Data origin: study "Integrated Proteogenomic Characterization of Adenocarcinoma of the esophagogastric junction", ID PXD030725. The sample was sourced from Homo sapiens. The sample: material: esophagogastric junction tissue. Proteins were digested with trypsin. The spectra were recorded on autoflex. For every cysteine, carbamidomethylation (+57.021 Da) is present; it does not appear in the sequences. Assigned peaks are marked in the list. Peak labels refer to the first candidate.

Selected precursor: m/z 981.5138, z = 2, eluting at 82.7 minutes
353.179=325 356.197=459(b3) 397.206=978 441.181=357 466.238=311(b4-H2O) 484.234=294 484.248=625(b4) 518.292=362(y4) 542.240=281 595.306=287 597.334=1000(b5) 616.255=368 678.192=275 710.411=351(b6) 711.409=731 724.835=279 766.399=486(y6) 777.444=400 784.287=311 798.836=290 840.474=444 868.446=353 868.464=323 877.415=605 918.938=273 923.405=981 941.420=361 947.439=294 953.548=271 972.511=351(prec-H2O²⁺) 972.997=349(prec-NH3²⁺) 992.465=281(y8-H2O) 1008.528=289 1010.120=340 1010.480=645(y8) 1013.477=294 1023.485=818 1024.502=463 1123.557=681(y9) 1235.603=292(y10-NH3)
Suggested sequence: NIQQIIEIEDTFETLR
Match confidence: secure, 99%
Mods: none
Molecular formula: C86H140N22O30
Monoisotopic mass: 1961.0106 Da
Error: +1.3 ppm
Matched intensity: 35%
Bond coverage: 8 of 15
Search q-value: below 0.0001
Source protein: Transforming growth factor-beta-induced protein ig-h3 (TGFBI, Q15582)
Protein positions: 242-257
Neutral mass: 1961.013 Da
Peptide ends: one end was not made by the enzyme
Order not fixed by the main ion series: N1-Q3, E9-D10, T11-F12, E13-R16